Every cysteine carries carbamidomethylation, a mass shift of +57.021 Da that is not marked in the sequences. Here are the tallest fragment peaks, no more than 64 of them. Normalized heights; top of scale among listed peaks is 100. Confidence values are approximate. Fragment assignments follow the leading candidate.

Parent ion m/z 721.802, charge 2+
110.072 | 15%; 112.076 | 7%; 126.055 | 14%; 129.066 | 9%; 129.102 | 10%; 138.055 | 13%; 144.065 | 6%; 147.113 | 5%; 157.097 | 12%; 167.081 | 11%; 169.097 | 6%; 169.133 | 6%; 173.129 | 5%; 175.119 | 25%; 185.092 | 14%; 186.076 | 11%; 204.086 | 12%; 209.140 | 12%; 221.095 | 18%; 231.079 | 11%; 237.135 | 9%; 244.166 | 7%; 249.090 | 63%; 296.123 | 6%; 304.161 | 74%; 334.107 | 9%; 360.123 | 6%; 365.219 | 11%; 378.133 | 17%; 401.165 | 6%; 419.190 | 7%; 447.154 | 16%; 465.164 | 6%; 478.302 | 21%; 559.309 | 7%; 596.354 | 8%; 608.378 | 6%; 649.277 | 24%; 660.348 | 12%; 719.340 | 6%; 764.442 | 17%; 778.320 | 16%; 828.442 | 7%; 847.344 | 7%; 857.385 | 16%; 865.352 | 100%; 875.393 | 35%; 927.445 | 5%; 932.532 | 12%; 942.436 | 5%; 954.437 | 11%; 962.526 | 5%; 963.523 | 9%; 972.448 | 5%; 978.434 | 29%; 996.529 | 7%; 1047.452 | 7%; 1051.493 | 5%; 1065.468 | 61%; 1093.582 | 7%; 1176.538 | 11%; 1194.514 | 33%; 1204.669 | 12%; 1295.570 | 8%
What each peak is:
* 175.119 = y1+
* 185.092 = b2-CH4SO+
* 221.095 = a2+
* 231.079 = b2-H2O+
* 249.090 = b2+
* 304.161 = y2+
* 360.123 = b3-H2O+
* 378.133 = b3+
* 401.165 = b4-CH4SO+
* 419.190 = y3+
* 447.154 = b4-H2O+
* 465.164 = b4+
* 649.277 = y5+
* 778.320 = y6+
* 847.344 = y7-H2O+
* 865.352 = y7+
* 978.434 = y8+
* 1047.452 = y9-H2O+
* 1065.468 = y9+
* 1194.514 = y10+
* 1295.570 = y11+
Candidates, best first:
- M[Oxidation]TESISETEDER (99%)
Modified residues: oxidation on M1; Monoisotopic mass: 1441.5879 Da; Matched intensity: 56%; Observed mass: 1441.589 Da; Order not fixed by the main ion series: T8-E9

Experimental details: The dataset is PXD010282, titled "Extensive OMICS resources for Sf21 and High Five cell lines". Species listed for the study: Spodoptera frugiperda and Trichoplusia ni. Sample conditions: strain: Sf21; material: cells; extract: tryptic peptides, high pH reversed-phase prefractionated; method: MaxQuant Andromeda peak list, HCD FTMS. Proteins were digested with trypsin. Fragment peaks have been charge-reduced to 1+ wherever their charge could be determined.